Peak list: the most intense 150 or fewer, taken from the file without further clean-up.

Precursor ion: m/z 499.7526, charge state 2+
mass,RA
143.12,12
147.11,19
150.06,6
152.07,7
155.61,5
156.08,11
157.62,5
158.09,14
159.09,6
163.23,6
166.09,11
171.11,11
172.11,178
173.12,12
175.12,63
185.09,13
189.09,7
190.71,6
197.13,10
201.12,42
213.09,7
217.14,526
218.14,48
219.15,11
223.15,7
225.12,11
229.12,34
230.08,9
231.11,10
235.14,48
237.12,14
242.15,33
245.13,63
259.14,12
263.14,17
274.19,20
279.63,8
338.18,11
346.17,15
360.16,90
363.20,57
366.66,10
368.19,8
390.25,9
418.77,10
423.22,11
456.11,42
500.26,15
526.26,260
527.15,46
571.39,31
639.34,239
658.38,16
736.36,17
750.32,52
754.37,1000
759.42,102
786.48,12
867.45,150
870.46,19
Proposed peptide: MIDIYSTR
Est. probability: 99%
Modified residues: none; Molecular formula: C43H71N11O14S; Calculated monoisotopic mass: 997.4903 Da; Protein match: 26S proteasome non-ATPase regulatory subunit 3 (PSMD3, O43242); Organism: Homo sapiens
What each peak is: 754.37 (y6), 217.14 (a2), 526.26 (y4), 639.34 (y5), 867.45 (y7), 360.16 (b3), 175.12 (y1), 245.13 (b2), 363.20 (y3), 218.14 (a2 13C), 201.12 (internal ID-CO), 229.12 (internal ID), 736.36 (y6-H2O), 346.17 (y3-NH3), 158.09 (y1-NH3), 259.14 (y2-NH3), 189.09 (internal ST)

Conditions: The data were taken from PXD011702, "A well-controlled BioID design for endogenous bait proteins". The sample was taken from Homo sapiens. Conditions of this sample: strain: HCT116; material: cells; treatment: doxorubicin and biotin; dose: doxorubicin 1 µM; biotin 50 µM; time: 24 h; medium: McCoy's 5A with dialyzed FBS; extract: streptavidin enrichment of biotinylated proteins. Protease for the digest: trypsin. Run on Q Exactive. The software merged each recognised isotope cluster into one peak at charge 1.